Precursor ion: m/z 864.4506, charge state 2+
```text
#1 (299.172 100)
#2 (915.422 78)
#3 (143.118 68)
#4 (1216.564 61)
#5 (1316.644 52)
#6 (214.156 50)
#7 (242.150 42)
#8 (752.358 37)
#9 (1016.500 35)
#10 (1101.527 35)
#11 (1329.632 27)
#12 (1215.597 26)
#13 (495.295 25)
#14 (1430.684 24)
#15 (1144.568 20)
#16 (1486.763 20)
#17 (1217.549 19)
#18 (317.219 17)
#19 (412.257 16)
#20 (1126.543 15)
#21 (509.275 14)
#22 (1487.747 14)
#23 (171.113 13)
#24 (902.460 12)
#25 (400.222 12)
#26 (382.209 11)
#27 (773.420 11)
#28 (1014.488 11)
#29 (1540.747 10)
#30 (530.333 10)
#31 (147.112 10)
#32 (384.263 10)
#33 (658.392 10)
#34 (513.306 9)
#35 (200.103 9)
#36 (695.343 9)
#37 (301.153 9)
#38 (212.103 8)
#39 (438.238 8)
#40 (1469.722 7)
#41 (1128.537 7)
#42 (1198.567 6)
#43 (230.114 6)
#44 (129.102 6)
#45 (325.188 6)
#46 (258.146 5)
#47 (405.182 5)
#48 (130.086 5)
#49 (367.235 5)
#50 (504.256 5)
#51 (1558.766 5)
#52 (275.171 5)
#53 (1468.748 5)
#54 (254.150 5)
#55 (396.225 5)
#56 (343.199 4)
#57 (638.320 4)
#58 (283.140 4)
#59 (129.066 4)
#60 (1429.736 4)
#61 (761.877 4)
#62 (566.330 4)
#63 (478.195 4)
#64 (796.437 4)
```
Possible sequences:
- (+57.02)-LAGLTAQNEDQNVGIK (0.85)
Modified residues: carbamidomethylation on the N-terminus; Formula: C72H122N22O27; Mass error: +1.0 ppm; Backbone bonds with an ion: 13 of 15; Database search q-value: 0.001; Stretches of unproven order: N12-V13, G14-I15
Annotation: [(147.112, "y1"), (317.219, "y3"), (530.333, "y5"), (658.392, "y6"), (773.420, "y7"), (902.460, "y8"), (1016.500, "y9"), (1144.568, "y10"), (1215.597, "y11"), (1316.644, "y12"), (1429.736, "y13"), (1486.763, "y14"), (171.113, "b1"), (242.150, "b2"), (299.172, "b3"), (412.257, "b4"), (513.306, "b5"), (1198.567, "b11"), (129.102, "y1-H2O"), (130.086, "y1-NH3"), (1126.543, "y10-H2O"), (1468.748, "y14-H2O"), (1469.722, "y14-NH3"), (1540.747, "y15-NH3"), (495.295, "b5-H2O"), (566.330, "b6-H2O"), (143.118, "a1"), (214.156, "a2"), (384.263, "a4"), (129.066, "int AG"), (200.103, "int AQ"), (283.140, "int TAQ-H2O"), (301.153, "int TAQ"), (343.199, "int AGLT")]

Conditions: The sample comes from Enterobacter cloacae. The sample: strain: ATCC 23355; material: cell lysate; extract: streptavidin enrichment of click-labelled proteins. Enzyme used for proteolysis: trypsin. Note that the instrument was Q Exactive Plus. These are deconvoluted peaks, so an ion of higher charge, the precursor included, can appear at its 1+ m/z.